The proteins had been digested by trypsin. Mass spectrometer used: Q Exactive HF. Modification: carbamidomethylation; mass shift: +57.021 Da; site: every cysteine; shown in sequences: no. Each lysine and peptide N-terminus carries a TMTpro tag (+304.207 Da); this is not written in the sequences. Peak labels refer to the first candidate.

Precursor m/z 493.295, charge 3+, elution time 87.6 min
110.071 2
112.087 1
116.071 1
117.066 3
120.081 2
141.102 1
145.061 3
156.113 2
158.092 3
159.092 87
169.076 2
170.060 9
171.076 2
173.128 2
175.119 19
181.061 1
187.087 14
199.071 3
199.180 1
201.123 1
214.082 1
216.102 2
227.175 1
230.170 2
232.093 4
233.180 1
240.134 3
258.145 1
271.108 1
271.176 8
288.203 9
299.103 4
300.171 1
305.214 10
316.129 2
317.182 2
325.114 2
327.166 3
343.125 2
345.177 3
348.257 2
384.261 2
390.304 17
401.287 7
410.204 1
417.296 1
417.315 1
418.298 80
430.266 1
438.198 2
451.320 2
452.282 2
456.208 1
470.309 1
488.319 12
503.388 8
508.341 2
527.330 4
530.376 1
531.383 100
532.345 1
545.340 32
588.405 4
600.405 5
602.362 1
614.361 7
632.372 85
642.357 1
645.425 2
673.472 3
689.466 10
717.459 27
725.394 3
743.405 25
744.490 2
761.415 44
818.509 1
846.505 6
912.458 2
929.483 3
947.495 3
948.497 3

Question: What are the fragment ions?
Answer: y1 +R 175.119 | y2 +L 288.203 | y3 +L 401.287 | y4 +S 488.319 | y5 +G 545.340 | y6 +S 632.372 | y7 +E 761.415 | y8 +W 947.495 | b1 +L 418.298 | b2 +L 531.383 | b3 +W 717.459 | b4 +E 846.505 | y1-17 158.092 | y2-17 271.176 | y3-17 384.261 | y4-18 470.309 | y5-18 527.330 | y6-18 614.361 | y7-18 743.405 | y8-18 929.483 | a1 390.304 | a2 503.388 | a3 689.466 | a4 818.509 | int. SG-28 117.066 | int. SG 145.061 | int. SL-28 173.128 | int. LL-28 199.180 | int. SL 201.123 | int. SGS-18 214.082 | int. LL 227.175 | int. SGS 232.093 | int. GSL-18 240.134 | int. GSL 258.145 | int. LW 300.171 | int. WE 316.129 | int. SGSL 345.177 | immonium R-17 112.087 | immonium W 159.092 | whole tag 305.214 | y8 M+1 948.497

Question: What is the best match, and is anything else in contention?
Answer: LLWESGSLLR (almost certain)